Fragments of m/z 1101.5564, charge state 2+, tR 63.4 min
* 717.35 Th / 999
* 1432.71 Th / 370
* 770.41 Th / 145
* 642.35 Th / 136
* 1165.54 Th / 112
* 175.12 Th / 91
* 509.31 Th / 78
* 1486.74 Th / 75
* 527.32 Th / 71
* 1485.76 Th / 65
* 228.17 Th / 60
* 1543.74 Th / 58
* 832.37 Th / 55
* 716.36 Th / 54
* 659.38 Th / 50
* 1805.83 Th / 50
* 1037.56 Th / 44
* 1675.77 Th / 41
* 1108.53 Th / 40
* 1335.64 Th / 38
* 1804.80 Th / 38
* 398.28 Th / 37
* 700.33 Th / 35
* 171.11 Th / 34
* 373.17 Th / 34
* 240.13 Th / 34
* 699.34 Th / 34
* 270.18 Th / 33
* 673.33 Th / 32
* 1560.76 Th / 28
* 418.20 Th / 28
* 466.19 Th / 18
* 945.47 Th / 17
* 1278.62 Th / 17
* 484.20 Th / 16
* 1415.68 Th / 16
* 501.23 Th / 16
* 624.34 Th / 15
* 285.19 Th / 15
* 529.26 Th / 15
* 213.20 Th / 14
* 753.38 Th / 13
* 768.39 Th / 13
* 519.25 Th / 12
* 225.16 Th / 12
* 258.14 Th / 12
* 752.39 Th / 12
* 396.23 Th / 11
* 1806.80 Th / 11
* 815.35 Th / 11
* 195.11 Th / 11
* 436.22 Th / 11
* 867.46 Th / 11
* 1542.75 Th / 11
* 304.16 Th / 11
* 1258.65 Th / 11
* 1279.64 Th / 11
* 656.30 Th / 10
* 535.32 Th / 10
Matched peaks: y1 at 175.12 | y2 at 304.16 | y3 at 418.20 | y4 at 519.25 | y6 at 717.35 | y7 at 832.37 | y8 at 945.47 | y9 at 1108.53 | y10 at 1165.54 | y11 at 1278.62 | y12 at 1335.64 | y13 at 1432.71 | y14 at 1560.76 | y15 at 1675.77 | b2 at 171.11 | b3 at 270.18 | b4 at 398.28 | b5 at 527.32 | b6 at 642.35 | b7 at 770.41 | b8 at 867.46 | b10 at 1037.56 | b14 at 1485.76 | y6-18 at 699.34 | y6-17 at 700.33 | y7-17 at 815.35 | y13-17 at 1415.68 | y14-18 at 1542.75 | y14-17 at 1543.74 | b5-18 at 509.31 | b6-18 at 624.34 | b7-18 at 752.39 | b7-17 at 753.38 | internal VK at 228.17 | internal KE-18 at 240.13 | internal KE at 258.14 | internal GVK at 285.19 | internal KED at 373.17 | internal QPGL at 396.23 | internal KEDQ at 501.23
Possible sequences:
#1 IGVKEDQPGLGYLDPTTNER, firm, 99%
Mods: none | Formula: C95H152N26O34 | Calculated mass: 2201.0964 Da | Precursor error: +0.8 ppm | Matched intensity: 86% | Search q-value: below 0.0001 | Measured neutral mass: 2201.098 Da

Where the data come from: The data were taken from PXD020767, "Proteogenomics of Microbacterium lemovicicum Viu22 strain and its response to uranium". Sample species: Microbacterium sp. LEw-1055. Shotgun proteomics of the bacterium Microbacterium lemovicicum Viu22 exposed to 10 µM uranyl nitrate versus an untreated control, sampled at 30 min, 4 h and 24 h. Proteins were identified against a database derived from the strain's complete genome. The proteins underwent trypsin digestion. Analysis was carried out on Q Exactive HF.